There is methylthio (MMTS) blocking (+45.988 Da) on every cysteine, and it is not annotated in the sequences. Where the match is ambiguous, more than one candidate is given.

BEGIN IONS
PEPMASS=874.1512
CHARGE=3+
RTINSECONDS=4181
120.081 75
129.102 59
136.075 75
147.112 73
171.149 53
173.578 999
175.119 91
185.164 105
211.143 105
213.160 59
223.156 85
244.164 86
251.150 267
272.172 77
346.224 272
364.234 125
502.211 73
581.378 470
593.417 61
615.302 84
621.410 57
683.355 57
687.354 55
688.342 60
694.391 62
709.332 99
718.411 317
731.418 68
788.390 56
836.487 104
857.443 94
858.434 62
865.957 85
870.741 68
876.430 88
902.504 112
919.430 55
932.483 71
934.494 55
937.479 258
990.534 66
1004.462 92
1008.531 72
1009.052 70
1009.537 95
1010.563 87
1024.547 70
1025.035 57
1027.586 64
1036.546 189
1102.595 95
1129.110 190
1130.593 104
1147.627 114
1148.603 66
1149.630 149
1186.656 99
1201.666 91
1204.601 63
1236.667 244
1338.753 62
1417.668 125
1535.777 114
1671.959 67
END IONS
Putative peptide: HLLPLVQCPTLIVHGEKDPLVPR
How sure: good
Precursor mass error: -2.9 ppm | Matched intensity: 26% | Protein match: Serine hydrolase BPHL (Bphl, Q8R164) | Precursor neutral mass: 2619.432 Da | Order not shown by the fragments: H1-L2, P4-T10, L11-V13, G15-D18, P19-V21
Fragment ions:
175.119,y1
272.172,y2
581.378,y5
1010.563,y9
1147.627,y10
1129.110,y20 2+
251.150,b2
364.234,b3
1148.603,b10
346.224,b3-H2O
932.483,b8-H2O
1130.593,b10-H2O
223.156,a2
Probable co-eluting peptide: VIGNQSLVNELTFSAR (2+), giving b2 213.160, y6 694.391, y8 937.479, y9 1036.546, y10 1149.630, y11 1236.667, y14 1535.777

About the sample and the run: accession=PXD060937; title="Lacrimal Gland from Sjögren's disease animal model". Material from Mus musculus was analysed. Sample details: material: lacrimal gland; strain: BALB/c; health: healthy control; time: 38 weeks of age; extract: urea lysate, S-Trap tryptic digest. Proteins were cut into peptides with trypsin. Which instrument and fragmentation? Orbitrap Fusion ETD and HCD.